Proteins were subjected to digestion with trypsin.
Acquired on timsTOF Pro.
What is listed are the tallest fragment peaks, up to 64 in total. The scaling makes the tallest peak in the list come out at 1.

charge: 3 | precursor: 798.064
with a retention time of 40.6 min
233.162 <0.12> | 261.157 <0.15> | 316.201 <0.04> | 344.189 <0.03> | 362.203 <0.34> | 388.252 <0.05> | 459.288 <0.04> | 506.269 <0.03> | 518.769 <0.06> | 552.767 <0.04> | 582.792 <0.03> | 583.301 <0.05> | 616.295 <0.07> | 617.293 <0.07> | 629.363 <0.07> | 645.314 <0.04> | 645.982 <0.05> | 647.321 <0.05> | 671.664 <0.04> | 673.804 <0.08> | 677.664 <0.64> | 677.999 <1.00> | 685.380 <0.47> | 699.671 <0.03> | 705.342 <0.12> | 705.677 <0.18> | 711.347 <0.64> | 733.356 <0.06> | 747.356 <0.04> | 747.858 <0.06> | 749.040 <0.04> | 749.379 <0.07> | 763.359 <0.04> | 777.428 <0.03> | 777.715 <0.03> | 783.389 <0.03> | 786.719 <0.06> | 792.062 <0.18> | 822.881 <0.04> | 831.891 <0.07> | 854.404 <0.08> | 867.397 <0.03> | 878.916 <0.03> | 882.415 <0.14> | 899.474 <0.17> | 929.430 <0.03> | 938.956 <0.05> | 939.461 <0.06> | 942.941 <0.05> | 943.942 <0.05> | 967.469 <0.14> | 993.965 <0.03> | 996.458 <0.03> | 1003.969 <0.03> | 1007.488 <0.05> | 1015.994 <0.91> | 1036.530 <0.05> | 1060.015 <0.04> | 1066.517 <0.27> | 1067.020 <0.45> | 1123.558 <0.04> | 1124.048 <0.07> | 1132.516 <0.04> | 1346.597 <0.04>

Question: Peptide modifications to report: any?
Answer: No modifications to list.

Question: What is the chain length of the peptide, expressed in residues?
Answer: Its length is 21 residues.

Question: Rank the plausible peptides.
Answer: FLTPGLTHTMEQHVDPEALQK (prob. 99%)

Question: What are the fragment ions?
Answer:
| m/z | ion |
|---|---|
| 388.25 | y3 |
| 459.29 | y4 |
| 685.38 | y6 |
| 899.47 | y8 |
| 1036.53 | y9 |
| 518.77 | y9^2+ |
| 582.79 | y10^2+ |
| 647.32 | y11^2+ |
| 763.36 | y13^2+ |
| 831.89 | y14^2+ |
| 882.42 | y15^2+ |
| 938.96 | y16^2+ |
| 1015.99 | y18^2+ |
| 677.66 | y18^3+ |
| 1066.52 | y19^2+ |
| 711.35 | y19^3+ |
| 749.04 | y20^3+ |
| 261.16 | b2 |
| 362.20 | b3 |
| 629.36 | b6 |
| 747.36 | b13^2+ |
| 854.40 | b15^2+ |
| 783.39 | y7-NH3 |
| 822.88 | y14-H2O^2+ |
| 1007.49 | y18-NH3^2+ |
| 344.19 | b3-H2O |
| 993.97 | b18-H2O^2+ |
| 233.16 | a2 |
| 792.06 | parent-H2O^3+ |
| 506.27 | int. PGLTH |
| 678.00 | y18^3+ iso1 |
| 747.86 | b13^2+ iso1 |
| 749.38 | y20^3+ iso1 |
| 939.46 | y16^2+ iso1 |
| 1067.02 | y19^2+ iso1 |